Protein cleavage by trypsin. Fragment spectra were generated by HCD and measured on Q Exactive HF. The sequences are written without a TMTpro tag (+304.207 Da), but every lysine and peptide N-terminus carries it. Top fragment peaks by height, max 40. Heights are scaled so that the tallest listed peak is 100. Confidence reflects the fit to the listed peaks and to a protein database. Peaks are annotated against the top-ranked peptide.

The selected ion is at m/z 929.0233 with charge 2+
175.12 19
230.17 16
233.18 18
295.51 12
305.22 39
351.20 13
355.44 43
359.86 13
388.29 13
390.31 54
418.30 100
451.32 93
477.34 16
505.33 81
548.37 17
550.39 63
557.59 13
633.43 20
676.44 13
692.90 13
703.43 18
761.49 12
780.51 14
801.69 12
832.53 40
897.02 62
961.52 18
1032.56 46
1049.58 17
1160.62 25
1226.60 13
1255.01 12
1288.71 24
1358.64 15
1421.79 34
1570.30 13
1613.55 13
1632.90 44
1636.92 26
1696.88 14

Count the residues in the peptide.
A total of 11 residues.

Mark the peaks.
y1 +K = 451.32, y2 +V = 550.39, b1 +L = 418.30, b2 +S = 505.33, b4 +PT = 703.43, b6 +EE = 961.52, b7 +A = 1032.56, b8 +Q = 1160.62, y3-CH4SO = 633.43, y4-CH4SO = 761.49, y5-CH4SO = 832.53, y9-CH4SO = 1288.71, a1 = 390.31, a2 = 477.34, prec-CH4SO++ = 897.02, intact tag = 305.22

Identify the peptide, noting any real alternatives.
LSPTEEAQM(ox)VK
Probability correct: 99%
Competing matches: -